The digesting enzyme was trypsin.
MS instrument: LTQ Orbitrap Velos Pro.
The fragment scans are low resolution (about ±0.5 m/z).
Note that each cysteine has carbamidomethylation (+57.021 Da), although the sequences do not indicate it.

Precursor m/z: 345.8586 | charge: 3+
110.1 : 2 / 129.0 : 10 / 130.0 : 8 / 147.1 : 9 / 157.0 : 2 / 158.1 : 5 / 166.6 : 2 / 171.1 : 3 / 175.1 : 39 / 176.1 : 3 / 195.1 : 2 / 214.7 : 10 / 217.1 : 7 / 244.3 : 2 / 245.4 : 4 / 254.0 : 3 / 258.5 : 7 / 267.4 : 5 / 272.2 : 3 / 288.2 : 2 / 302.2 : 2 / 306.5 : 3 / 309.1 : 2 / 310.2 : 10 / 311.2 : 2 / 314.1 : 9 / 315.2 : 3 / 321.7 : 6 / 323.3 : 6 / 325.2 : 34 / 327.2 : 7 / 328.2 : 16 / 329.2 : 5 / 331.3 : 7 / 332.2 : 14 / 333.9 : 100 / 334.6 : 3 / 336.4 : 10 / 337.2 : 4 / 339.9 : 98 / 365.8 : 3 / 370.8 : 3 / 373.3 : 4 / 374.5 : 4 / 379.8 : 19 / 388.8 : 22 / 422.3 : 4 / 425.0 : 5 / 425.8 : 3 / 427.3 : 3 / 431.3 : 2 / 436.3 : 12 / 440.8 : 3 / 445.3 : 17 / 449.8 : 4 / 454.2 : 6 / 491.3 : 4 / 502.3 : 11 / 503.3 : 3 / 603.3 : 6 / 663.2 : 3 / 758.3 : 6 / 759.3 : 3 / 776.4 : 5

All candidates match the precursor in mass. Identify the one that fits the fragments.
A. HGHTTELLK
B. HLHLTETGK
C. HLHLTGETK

HGHTTELLK, choice A. b and y ions matched: 15 for A, 6 for B and 5 for C.

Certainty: 0.99
Peak annotations: 339.9 precursor-H2O(3+), 388.8 b7(2+), 379.8 b7-H2O(2+), 445.3 b8(2+), 332.2 b3 or b6(2+), 436.3 b8-H2O(2+), 502.3 y4, 129.0 y1-H2O, 314.1 b3-H2O, 147.1 y1, 603.3 y5, 776.4 b7, 373.3 y3, 449.8 y8(2+), 503.3 y4 iso1, 663.2 b6, 195.1 b2